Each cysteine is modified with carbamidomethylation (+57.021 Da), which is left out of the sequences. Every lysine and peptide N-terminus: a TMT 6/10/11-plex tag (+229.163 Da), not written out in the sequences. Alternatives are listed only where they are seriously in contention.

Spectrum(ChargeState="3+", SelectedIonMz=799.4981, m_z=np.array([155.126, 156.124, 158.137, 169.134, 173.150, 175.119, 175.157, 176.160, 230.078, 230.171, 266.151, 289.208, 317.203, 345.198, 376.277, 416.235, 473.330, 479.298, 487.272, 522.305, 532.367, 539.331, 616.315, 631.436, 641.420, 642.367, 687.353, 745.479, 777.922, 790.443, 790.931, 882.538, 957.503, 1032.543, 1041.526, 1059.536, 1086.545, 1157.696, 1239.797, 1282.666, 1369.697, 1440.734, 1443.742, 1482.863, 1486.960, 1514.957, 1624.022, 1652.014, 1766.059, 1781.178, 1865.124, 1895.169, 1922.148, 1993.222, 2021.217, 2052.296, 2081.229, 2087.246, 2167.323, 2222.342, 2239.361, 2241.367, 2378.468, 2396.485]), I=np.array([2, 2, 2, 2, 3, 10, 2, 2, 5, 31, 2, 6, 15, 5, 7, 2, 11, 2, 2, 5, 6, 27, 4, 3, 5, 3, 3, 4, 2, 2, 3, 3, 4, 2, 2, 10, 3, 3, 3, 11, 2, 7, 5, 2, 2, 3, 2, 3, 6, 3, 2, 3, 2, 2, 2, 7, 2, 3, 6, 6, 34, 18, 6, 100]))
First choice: DAAEAIKKHNVGVK, 99%
Modified residues: only the fixed ones; Error: +0.1 ppm; Intensity explained: 50%; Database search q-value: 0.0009; Protein: Isocitrate dehydrogenase [NADP] cytoplasmic (IDH1, O75874); Precursor neutral mass: 2395.472 Da; Stretches of unproven order: I6-K7
Ions assigned:
y1 +K: 376.28
y3 +GV: 532.37
y4 +V: 631.44
y5 +N: 745.48
y6 +H: 882.54
y7 +K: 1239.80
y10 +AIK: 1781.18
y13 +AAE: 2052.30
b1 +D: 345.20
b2 +A: 416.24
b3 +A: 487.27
b4 +E: 616.32
b5 +A: 687.35
b7 +IK: 1157.70
b8 +K: 1514.96
b9 +H: 1652.01
b10 +N: 1766.06
b11 +V: 1865.12
b12 +G: 1922.15
b13 +V: 2021.22
a1: 317.20
a8: 1486.96
a9: 1624.02
a13: 1993.22
prec: 2396.49
tag ion: 230.17

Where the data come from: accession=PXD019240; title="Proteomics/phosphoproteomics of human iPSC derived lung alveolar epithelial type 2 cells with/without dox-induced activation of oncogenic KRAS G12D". Derived from Homo sapiens. Human iPSC-derived alveolar epithelial type 2 cells (iAEC2s) engineered with a doxycycline-inducible oncogenic KRAS G12D cassette were used to model the earliest events of lung adenocarcinoma initiation. Dox-exposed and vehicle-exposed cells were compared by TMT-labelled deep proteomics and phosphoproteomics; all eight samples were pooled in one TMT set, so every run holds both conditions. The sample: strain: iPSC line with NKX2-1 GFP and SFTPC tdTomato reporters; material: iPSC-derived alveolar epithelial type 2 cells; genotype: doxycycline-inducible KRAS G12D in AAVS1; extract: whole proteome; tmt mix: doxycycline vs vehicle. Protease used: trypsin. The data come from Q Exactive HF-X. Fragment peaks have been charge-reduced to 1+ wherever their charge could be determined.